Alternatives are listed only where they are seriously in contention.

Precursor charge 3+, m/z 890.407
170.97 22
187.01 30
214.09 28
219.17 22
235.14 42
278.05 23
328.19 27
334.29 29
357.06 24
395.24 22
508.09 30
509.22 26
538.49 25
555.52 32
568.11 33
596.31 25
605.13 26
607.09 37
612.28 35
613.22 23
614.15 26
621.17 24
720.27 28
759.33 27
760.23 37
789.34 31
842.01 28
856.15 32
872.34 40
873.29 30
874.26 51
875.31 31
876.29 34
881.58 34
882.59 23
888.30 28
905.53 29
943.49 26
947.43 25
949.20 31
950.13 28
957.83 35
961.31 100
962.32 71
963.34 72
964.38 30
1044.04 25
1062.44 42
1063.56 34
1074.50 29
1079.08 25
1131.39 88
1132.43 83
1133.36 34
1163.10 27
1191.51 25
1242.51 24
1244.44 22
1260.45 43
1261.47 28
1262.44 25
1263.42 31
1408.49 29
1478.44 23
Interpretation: VYDTQLENVEAFEGLSDFCNTFK
Chance of being right: 99%
Other possibilities: n/a
Molecular formula: C119H173N27O41S | Calculated mass: 2668.2003 Da | Matched intensity: 44% | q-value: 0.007 | Source protein: Dysferlin (DYSF, O75923) | Order taken from the database: V1-Q5, E7-N8, A11-F12, T21-K23
Peak identities:
395.24	y(3)
509.22	y(4)
612.28	y(5)
759.33	y(6)
874.26	y(7)
961.31	y(8)
1074.50	y(9)
1131.39	y(10)
1260.45	y(11)
1478.44	y(13)
607.09	b(5)
720.27	b(6)
963.34	b(8)
1062.44	b(9)
1191.51	b(10)
596.31	b(10)++
789.34	b(14)-H2O++
235.14	a(2)
875.31	y(7) M+1
962.32	y(8) M+1
964.38	b(8) M+1
1063.56	b(9) M+1
1261.47	y(11) M+1

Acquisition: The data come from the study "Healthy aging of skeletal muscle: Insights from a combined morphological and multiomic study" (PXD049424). Material from Homo sapiens was analysed. Conditions of this sample: material: skeletal muscle biopsy; clinical group: healthy (no neuromuscular disorder); extract: whole tissue protein lysate, tryptic digest. Protein cleavage by trypsin. The spectra come from Orbitrap Fusion Lumos, and fragmentation was by HCD. Fragments were measured at unit resolution, so match them within 0.5 m/z.